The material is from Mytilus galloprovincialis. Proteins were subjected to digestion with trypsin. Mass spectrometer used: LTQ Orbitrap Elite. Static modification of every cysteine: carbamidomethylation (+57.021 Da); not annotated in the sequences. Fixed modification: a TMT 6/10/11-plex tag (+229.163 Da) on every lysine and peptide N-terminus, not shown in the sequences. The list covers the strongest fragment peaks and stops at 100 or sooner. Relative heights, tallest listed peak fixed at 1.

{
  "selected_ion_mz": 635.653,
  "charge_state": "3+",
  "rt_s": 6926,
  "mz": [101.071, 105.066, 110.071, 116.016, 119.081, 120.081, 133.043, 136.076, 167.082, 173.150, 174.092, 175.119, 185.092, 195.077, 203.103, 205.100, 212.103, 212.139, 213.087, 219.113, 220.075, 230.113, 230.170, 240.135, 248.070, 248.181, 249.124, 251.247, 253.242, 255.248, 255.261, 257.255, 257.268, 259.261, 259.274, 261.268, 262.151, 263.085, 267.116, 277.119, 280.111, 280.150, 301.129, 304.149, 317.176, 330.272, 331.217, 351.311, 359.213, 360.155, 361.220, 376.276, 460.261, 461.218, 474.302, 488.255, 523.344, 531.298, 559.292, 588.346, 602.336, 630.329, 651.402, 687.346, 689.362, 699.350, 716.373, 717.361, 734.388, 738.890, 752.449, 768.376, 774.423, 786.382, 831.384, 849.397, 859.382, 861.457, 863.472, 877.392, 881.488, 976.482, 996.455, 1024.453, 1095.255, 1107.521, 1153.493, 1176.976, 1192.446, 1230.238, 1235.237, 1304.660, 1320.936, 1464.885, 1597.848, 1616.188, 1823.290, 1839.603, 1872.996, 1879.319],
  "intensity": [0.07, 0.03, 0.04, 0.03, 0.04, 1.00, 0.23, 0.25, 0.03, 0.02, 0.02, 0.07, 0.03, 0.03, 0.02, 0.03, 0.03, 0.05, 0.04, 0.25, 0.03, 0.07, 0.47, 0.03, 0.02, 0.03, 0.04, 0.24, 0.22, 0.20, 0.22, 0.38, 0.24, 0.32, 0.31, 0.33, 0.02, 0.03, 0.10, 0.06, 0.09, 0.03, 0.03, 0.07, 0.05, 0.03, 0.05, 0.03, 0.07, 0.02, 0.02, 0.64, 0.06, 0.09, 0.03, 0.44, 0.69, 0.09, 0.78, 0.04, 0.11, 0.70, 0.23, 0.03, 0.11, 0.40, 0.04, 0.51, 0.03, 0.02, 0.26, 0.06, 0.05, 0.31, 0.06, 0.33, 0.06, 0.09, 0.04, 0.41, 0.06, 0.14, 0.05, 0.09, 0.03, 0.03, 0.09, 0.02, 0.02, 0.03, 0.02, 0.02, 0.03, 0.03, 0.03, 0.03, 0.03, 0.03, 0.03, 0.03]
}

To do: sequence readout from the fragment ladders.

Precursor m/z = 635.653, charge = 3+, neutral mass = 1903.937 Da.

y series | from C-terminus | start H2O + H+ (19.018):
y1 376.276: +357.258 = K(+229.16)
y2 523.344: +147.068 = F
y3 651.402: +128.058 = Q
y4 752.449: +101.047 = T
y5 881.488: +129.039 = E
From the final y ion to the whole peptide (MH+): 1023.46 = residues not identified by this step

b series | from N-terminus | start H+ (1.007):
b1 359.213: +358.206 = E with the terminal +229.16
b2 488.255: +129.042 = E
b3 559.292: +71.037 = A
b4 630.329: +71.037 = A
b5 717.361: +87.032 = S
b6 877.392: +160.031 = C(+57.02)
b7 1024.453: +147.061 = F
b8 1153.493: +129.040 = E

This spectrum was matched to EEAASCFETQFK, which has a computed mass of 1903.939 Da.

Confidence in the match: 99%
Matched peaks: immonium Q at 101.071, immonium F at 120.081, immonium C(cam) at 133.043, internal TQ-H2O at 212.103, internal SC-CO at 220.075, internal TQ at 230.113, whole tag at 230.170, internal SC at 248.070, internal FE-CO at 249.124, internal FE at 277.119, a(1) at 331.217, b(1) at 359.213, y(1) at 376.276, a(2) at 460.261, b(2) at 488.255, y(2) at 523.344, a(3) at 531.298, b(3) at 559.292, a(4) at 602.336, b(4) at 630.329, y(3) at 651.402, a(5) at 689.362, b(5)-H2O at 699.350, b(5) at 717.361, y(4) at 752.449, a(6) at 849.397, b(6)-H2O at 859.382, b(6) at 877.392, y(5) at 881.488, b(7) at 1024.453, b(8) at 1153.493